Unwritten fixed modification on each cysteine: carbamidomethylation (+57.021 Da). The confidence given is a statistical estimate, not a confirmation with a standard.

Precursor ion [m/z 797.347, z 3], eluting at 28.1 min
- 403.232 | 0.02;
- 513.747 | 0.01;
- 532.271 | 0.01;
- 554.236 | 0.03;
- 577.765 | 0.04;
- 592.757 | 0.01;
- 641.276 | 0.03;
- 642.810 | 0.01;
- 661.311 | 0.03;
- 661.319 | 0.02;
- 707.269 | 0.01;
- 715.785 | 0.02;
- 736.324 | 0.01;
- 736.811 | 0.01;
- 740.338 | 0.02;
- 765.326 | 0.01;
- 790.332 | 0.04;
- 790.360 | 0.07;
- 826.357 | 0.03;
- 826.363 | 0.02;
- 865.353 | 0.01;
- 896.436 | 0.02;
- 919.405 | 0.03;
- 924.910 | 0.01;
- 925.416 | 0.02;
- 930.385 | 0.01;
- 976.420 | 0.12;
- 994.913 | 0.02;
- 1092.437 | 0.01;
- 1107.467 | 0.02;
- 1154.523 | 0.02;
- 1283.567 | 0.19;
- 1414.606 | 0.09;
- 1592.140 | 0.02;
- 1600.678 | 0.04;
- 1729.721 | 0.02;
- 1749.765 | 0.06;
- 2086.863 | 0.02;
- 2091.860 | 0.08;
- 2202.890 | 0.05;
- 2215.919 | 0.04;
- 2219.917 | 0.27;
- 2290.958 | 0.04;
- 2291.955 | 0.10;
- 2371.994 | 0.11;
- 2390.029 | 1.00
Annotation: 403.23 is y3; 532.27 is y4; 661.32 is y5; 790.36 is y6; 919.41 is y7; 976.42 is y8; 1107.47 is y9; 554.24 is y9^2; 1749.77 is y14; 924.91 is y15^2; 2091.86 is y16; 2219.92 is y17; 2290.96 is y18; 641.28 is b5; 740.34 is b6; 896.44 is b7; 1154.52 is b9; 577.77 is b9^2; 1283.57 is b10; 1414.61 is b11; 736.32 is b12^2; 1600.68 is b13; 1729.72 is b14; 865.35 is b14^2; 2086.86 is b17; 2215.92 is b18; 2202.89 is y17-NH3; 2390.03 is p; 925.42 is y15^2 isotope; 2291.96 is y18 isotope
Peptide: VAQY(ph)VVREEEMGEEEEVER - 0.99
Mods: phosphorylation on Y4 | Backbone bonds with an ion: 17 of 18 | From protein: Chromodomain-helicase-DNA-binding protein 4 (CHD4, Q14839) | Residues the ladder does not order: none

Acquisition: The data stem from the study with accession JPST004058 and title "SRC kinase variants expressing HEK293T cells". The specimen is from Homo sapiens. Recorded for this sample: strain: HEK293T; material: cell lysate; extract: TiO2 phosphopeptide enrichment. The digesting enzyme was trypsin.